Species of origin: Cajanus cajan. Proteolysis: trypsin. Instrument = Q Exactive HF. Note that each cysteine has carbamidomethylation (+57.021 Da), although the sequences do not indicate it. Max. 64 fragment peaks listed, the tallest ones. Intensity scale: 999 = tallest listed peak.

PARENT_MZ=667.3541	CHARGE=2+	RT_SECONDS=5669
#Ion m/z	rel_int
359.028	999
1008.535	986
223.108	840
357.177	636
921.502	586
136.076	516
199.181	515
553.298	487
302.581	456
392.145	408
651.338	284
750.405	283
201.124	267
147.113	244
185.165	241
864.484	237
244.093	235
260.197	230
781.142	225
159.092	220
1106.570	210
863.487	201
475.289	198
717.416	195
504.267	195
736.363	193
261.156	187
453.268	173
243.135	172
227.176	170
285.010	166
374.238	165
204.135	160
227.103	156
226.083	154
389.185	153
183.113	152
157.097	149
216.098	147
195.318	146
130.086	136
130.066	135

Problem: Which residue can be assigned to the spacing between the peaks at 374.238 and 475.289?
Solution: A residue mass of 101.048, that of threonine (T), matches the observed gap of 101.051.

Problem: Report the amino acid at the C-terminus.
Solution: That is lysine (K).

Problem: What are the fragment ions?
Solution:
| m/z | ion |
|---|---|
| 147.113 | y1 |
| 204.135 | y2 |
| 261.156 | y3 |
| 374.238 | y4 |
| 475.289 | y5 |
| 717.416 | y7 |
| 864.484 | y8 |
| 921.502 | y9 |
| 1008.535 | y10 |
| 553.298 | y11^2 |
| 130.086 | y1-17 |
| 201.124 | a2 |
| 389.185 | internal PSGF |

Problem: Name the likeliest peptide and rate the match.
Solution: LDPSGFLETLGGK
P(correct): 0.99

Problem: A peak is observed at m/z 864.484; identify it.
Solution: m/z 864.484 represents y8, namely the last 8 residues (FLETLGGK), charge 1+.

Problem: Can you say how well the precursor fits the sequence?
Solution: Compared with the calculated m/z (667.3535), the error amounts to +0.8 ppm.